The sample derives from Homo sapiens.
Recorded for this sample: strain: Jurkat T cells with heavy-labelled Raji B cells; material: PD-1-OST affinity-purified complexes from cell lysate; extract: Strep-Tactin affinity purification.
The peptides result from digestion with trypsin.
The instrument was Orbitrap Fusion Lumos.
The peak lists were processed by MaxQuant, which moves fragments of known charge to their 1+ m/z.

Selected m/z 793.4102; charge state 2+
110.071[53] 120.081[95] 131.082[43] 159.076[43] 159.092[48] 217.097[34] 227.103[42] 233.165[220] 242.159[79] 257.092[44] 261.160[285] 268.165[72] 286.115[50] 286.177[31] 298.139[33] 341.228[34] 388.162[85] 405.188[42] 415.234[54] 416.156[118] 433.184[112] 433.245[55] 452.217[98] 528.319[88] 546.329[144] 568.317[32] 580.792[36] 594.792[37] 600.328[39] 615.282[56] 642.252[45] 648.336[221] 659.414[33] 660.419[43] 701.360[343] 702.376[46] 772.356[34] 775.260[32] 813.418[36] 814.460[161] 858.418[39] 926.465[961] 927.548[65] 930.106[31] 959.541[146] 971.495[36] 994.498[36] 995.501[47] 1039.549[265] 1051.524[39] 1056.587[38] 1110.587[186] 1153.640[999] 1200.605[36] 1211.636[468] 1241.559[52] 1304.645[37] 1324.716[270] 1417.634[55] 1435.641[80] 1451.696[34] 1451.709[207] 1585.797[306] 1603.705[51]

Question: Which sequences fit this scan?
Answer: FGGGNPELLTQMVSK(+8)
Match probability: 0.99

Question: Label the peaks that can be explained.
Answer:
ion	m/z
y2 +SK(+8)	242.16
y3 +V	341.23
y5 +QM	600.33
y7 +LT	814.46
y8 +L	927.55
y9 +E	1056.59
y10 +P	1153.64
y12 +GN	1324.72
b5	433.18
b8 +PEL	772.36
y9-NH3	1039.55
y10-H2O 2+	568.32
b5-NH3	416.16
b7-NH3	642.25
a5	405.19
parent	1585.80
int(GGGN)	286.12
F immonium	120.08